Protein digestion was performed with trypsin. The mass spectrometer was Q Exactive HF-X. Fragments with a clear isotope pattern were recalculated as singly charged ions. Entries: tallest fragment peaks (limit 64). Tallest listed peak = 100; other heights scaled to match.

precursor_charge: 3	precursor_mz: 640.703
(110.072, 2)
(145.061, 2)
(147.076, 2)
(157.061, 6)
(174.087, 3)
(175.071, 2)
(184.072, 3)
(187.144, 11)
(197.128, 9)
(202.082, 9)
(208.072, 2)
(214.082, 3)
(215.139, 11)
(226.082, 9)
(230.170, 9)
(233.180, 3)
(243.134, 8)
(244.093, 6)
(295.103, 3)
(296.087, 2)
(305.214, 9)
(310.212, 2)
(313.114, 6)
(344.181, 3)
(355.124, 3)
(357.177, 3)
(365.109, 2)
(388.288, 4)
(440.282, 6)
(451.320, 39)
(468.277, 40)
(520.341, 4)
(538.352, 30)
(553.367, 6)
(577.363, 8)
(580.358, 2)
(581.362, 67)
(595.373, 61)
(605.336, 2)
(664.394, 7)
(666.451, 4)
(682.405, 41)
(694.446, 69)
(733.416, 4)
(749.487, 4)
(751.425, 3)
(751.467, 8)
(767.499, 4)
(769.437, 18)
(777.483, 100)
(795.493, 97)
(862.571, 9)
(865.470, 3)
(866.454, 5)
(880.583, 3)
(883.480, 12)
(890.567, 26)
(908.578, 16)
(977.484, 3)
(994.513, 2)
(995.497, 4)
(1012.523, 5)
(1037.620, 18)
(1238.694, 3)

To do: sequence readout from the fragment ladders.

From precursor m/z 640.703 and charge 3+, the neutral mass comes to 1919.087 Da.

y series, C-terminal end first, starting from the mass of water plus a proton (19.018):
y1 451.320: +432.302 = K(+304.21)
y2 538.352: +87.032 = S
y3 595.373: +57.021 = G
y4 682.405: +87.032 = S
y5 769.437: +87.032 = S
y6 883.480: +114.043 = N
y7 1012.523: +129.043 = E
Between the last y ion and the whole peptide (MH+): 907.57 = residues not identified by this step

Beginning at a proton (1.007), read the b ions from the N-terminus:
b1 468.277: +467.270 = Y with the terminal +304.21
b2 581.362: +113.085 = L/I
b3 694.446: +113.084 = L/I
b4 795.493: +101.047 = T
b5 908.578: +113.085 = L/I
b6 1037.620: +129.042 = E
b8 1238.694: +201.074 = possibly N + S

This spectrum was matched to [TMTpro]-YILTIENSSGSK[TMTpro], which has a computed mass of 1919.086 Da. The mass differences alone cannot distinguish L from I.

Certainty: 99%
What each peak is:
y1	451.320
y2	538.352
y3	595.373
y4	682.405
y5	769.437
y6	883.480
y7	1012.523
b1	468.277
b2	581.362
b3	694.446
b4	795.493
b5	908.578
b6	1037.620
b8	1238.694
y2-H2O	520.341
y3-H2O	577.363
y4-H2O	664.394
y5-H2O	751.425
y6-H2O	865.470
y6-NH3	866.454
y7-H2O	994.513
y7-NH3	995.497
b4-H2O	777.483
b5-H2O	890.567
a1	440.282
a2	553.367
a3	666.451
a4	767.499
a5	880.583
internal-SG	145.061
internal-SS-CO	147.076
internal-SS-H2O	157.061
internal-NS-CO	174.087
internal-SS	175.071
internal-NS-H2O	184.072
internal-LT-CO	187.144
internal-LT-H2O	197.128
internal-NS	202.082
internal-LT	215.139
internal-EN-H2O	226.082
internal-IE	243.134
internal-EN	244.093
internal-TIE	344.181
internal-IEN	357.177
cleaved tag	305.214